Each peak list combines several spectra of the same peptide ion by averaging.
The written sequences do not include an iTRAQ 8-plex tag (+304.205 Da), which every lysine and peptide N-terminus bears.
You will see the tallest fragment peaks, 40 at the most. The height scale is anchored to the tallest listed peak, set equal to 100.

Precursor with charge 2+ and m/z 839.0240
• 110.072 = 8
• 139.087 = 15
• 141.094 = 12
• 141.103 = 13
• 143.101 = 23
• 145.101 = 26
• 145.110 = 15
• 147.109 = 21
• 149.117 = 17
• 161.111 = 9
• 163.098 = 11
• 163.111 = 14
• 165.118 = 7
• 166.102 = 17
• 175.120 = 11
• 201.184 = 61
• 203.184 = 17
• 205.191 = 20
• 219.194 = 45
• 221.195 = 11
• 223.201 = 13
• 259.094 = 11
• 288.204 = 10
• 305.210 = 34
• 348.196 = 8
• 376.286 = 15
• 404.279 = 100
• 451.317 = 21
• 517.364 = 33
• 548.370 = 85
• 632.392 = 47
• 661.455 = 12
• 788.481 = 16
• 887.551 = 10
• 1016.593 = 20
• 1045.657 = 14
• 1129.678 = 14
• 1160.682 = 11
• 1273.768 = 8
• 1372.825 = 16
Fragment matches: 305.21 is cleaved tag | 376.29 is a1 | 404.28 is b1 | 451.32 is y1 | 517.36 is b2 | 548.37 is y2 | 632.39 is b3 | 661.46 is y3 | 788.48 is b5 | 887.55 is b6 | 1016.59 is b7 | 1045.66 is y7 | 1129.68 is b8 | 1160.68 is y8 | 1273.77 is y9
Hits:
#1 VIN[+0.9840]GVVELPK, probability 99%
Calculated monoisotopic mass: 1676.0334 Da; Bonds covered: 8 of 9; From protein: Protein YdgH (ydgH, P76177); Protein positions: 103-112; Species: Escherichia coli

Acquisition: Sample source (organism): Escherichia coli. Tandem mass spectra were obtained by HCD.